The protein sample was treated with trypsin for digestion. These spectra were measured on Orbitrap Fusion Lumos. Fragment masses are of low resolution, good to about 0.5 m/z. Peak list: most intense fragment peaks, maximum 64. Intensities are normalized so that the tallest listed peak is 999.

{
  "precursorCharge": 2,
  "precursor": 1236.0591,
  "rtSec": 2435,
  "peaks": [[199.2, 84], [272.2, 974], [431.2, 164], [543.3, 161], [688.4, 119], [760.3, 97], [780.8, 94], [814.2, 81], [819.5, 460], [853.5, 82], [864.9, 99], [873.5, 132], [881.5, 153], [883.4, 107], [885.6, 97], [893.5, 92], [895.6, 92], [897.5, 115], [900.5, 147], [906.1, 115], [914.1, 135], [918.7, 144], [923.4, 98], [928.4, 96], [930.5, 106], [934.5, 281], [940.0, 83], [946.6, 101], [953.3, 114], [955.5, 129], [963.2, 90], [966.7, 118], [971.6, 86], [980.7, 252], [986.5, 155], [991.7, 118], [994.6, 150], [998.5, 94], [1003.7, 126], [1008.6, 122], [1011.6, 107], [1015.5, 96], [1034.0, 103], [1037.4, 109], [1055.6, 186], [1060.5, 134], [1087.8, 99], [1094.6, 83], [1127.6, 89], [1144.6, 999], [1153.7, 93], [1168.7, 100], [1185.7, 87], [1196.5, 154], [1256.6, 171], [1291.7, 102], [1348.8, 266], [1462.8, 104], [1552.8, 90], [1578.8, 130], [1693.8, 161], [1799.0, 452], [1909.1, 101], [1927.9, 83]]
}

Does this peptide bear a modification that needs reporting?
No, none to report.

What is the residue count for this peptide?
The peptide has 22 residues.

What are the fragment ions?
199.2 = a2, 272.2 = y2, 688.4 = y6, 819.5 = y7, 893.5 = b8, 934.5 = y8, 1008.6 = b9, 1127.6 = y10-NH3, 1144.6 = y10, 1291.7 = y11, 1348.8 = y12, 1578.8 = y14, 1693.8 = y15

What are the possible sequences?
1) IITADTYDDDGFPIDMGLMDPR | secure

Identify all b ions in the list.
b8 and b9.

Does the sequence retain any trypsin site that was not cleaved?
None present.

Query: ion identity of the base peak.
Ion: y10. m/z: 1144.6. Corresponds to the last 10 residues (PIDMGLMDPR), charge 1+.

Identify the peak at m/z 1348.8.
At m/z 1348.8 the ion is y12, which denotes the last 12 residues (GFPIDMGLMDPR), charge 1+.